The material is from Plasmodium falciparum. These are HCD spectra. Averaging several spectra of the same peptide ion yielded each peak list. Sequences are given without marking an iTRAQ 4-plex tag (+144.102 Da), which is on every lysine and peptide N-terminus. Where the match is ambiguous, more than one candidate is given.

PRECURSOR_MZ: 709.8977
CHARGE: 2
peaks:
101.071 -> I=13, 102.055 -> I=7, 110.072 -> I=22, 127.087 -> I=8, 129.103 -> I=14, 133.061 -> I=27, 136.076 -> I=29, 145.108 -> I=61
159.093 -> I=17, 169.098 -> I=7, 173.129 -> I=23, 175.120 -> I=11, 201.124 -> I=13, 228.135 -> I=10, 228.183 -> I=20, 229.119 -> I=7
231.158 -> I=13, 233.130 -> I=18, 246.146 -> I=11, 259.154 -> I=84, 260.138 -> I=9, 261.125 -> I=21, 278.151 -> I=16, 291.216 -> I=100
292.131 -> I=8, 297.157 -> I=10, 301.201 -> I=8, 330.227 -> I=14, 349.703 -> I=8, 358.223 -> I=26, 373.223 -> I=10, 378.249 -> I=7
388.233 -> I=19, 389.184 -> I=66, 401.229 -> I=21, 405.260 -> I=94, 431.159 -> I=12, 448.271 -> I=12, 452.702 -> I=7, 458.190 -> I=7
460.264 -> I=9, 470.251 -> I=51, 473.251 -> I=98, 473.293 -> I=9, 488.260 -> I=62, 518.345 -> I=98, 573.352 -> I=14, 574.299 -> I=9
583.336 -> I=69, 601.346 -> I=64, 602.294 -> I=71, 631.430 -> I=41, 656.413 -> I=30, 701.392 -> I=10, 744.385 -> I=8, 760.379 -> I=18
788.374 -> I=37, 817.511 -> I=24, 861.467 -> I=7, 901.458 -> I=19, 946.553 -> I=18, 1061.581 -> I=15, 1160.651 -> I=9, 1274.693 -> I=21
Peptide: NVDEWILNK
Estimated confidence: 0.99
Other candidates: -
Modified residues: only the fixed ones; Calculated monoisotopic mass: 1417.7809 Da; Intensity explained: 54%; From protein: Serine-repeat antigen protein 6 (SERA6, Q9TY96); Residues: 478-486; Residues the ladder does not order: none
Assigned peaks:
| m/z | ion |
|---|---|
| 291.216 | y1+ |
| 405.260 | y2+ |
| 518.345 | y3+ |
| 631.430 | y4+ |
| 817.511 | y5+ |
| 946.553 | y6+ |
| 1061.581 | y7+ |
| 1160.651 | y8+ |
| 259.154 | b1+ |
| 358.223 | b2+ |
| 473.251 | b3+ |
| 602.294 | b4+ |
| 788.374 | b5+ |
| 901.458 | b6+ |
| 388.233 | y2-NH3+ |
| 231.158 | a1+ |
| 330.227 | a2+ |
| 574.299 | a4+ |
| 760.379 | a5+ |
| 701.392 | parent-NH3++ |
| 228.135 | int. LN |
| 431.159 | int. DEW |
| 102.055 | imm. E |
| 159.093 | imm. W |
| 145.108 | cleaved tag |